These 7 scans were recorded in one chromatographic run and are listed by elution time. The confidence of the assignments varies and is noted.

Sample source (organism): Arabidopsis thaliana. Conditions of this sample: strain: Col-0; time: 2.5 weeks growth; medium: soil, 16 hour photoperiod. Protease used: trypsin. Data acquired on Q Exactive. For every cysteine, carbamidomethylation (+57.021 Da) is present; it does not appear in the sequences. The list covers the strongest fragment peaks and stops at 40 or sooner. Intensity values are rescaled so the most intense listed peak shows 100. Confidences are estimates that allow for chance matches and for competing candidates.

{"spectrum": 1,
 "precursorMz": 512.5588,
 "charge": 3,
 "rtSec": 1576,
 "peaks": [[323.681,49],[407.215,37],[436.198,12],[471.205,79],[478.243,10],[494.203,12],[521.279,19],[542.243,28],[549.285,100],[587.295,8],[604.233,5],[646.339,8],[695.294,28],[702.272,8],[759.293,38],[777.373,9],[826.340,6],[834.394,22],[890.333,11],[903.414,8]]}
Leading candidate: SGHPGLPMGCAPMSH
Est. probability: 0.99
Molecular formula: C63H98N20O19S3
Monoisotopic mass: 1534.6479 Da
Explained peaks: 436.198 -> b5, 471.205 -> y4, 494.203 -> y9^2+, 542.243 -> y5, 549.285 -> b6, 646.339 -> b7, 702.272 -> y6, 759.293 -> y7, 777.373 -> b8, 834.394 -> b9, 890.333 -> y8

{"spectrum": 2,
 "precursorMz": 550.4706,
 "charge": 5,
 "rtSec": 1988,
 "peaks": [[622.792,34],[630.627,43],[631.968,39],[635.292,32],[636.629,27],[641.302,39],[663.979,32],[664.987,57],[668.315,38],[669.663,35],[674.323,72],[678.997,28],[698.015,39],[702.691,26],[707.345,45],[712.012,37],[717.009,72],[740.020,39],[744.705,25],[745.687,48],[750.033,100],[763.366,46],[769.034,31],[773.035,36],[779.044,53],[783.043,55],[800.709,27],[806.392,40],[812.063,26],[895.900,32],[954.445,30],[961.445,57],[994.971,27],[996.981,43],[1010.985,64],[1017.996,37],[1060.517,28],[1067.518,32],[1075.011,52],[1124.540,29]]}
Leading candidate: unidentified

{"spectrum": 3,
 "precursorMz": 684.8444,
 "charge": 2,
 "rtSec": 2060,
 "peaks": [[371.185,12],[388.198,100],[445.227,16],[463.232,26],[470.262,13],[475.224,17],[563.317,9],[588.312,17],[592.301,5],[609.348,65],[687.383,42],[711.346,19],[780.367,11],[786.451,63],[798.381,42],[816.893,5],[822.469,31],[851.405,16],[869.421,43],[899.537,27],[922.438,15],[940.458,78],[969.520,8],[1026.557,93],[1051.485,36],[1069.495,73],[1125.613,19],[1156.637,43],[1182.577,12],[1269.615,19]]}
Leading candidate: VSIEAASTFGW(+15.99)GK
Est. probability: 0.70
Next best: another sequence or form - 0.30
Explained peaks: 388.198 -> y3-H2O, 463.232 -> y4, 711.346 -> y6, 780.367 -> y7-H2O, 798.381 -> y7, 851.405 -> y8-H2O, 869.421 -> y8, 922.438 -> y9-H2O, 940.458 -> y9, 1051.485 -> y10-H2O, 1069.495 -> y10, 1182.577 -> y11, 1269.615 -> y12

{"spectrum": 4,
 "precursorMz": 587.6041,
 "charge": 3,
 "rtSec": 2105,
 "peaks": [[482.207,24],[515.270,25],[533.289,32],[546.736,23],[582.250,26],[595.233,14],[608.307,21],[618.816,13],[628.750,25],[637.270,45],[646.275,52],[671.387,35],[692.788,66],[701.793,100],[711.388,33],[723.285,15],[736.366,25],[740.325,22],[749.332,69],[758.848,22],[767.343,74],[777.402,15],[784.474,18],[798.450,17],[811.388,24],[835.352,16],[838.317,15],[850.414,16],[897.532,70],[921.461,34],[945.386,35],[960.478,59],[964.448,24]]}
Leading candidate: NLIEQAEQDYEKEK plus an aluminium ion in place of three protons (+23.958 Da), site not determined
Est. probability: 0.40
Next best: another sequence or form - 0.60
Explained peaks: 482.207 -> y7^2+, 533.289 -> y4, 546.736 -> y8^2+, 582.250 -> y9^2+, 637.270 -> y10-H2O^2+, 646.275 -> y10^2+, 701.793 -> y11-H2O^2+, 767.343 -> y12^2+, 835.352 -> y6, 945.386 -> y7-H2O

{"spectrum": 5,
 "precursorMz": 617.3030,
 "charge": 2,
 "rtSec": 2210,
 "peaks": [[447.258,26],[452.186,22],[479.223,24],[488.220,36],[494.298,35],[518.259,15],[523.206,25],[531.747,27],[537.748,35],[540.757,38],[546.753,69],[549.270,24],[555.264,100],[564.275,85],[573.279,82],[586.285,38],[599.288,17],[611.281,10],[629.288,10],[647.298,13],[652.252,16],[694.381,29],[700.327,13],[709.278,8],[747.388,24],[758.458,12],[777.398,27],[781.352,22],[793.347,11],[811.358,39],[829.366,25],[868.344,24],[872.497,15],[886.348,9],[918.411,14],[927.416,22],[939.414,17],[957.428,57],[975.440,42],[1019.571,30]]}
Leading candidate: TLTAEAESFLK + an aluminium ion in place of three protons (+23.958 Da) (site open)
Est. probability: 0.40
Next best: another sequence or form - 0.60
Explained peaks: 494.298 -> y4, 629.288 -> y5-H2O, 647.298 -> y5, 700.327 -> y6-H2O, 829.366 -> y7-H2O, 918.411 -> y8

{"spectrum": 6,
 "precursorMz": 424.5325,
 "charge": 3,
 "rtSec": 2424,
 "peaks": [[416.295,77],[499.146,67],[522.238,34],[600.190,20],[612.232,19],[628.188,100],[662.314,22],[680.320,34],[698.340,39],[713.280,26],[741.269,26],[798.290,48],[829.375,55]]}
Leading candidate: DLDVMEELGVK with an aluminium ion in place of three protons (+23.958 Da); the site is not settled
Est. probability: 0.40
Next best: another sequence or form - 0.60
Explained peaks: 416.295 -> y4, 499.146 -> DVME(+23.96) internal, 522.238 -> y9^2+, 680.320 -> y6-H2O, 698.340 -> y6, 829.375 -> y7

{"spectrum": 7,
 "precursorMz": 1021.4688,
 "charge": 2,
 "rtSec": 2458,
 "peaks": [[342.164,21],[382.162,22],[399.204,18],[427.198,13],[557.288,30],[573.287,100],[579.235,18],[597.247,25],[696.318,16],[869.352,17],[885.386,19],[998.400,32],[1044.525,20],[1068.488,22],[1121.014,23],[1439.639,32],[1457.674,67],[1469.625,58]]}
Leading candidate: NNLGWPYEPFQVPDDVK with an aluminium ion in place of three protons (+23.958 Da) (unlocalised)
Est. probability: 0.40
Next best: another sequence or form - 0.60
Explained peaks: 399.204 -> b4, 573.287 -> y5, 998.400 -> b8, 1044.525 -> y9, 1439.639 -> y12-H2O, 1457.674 -> y12, 1469.625 -> b12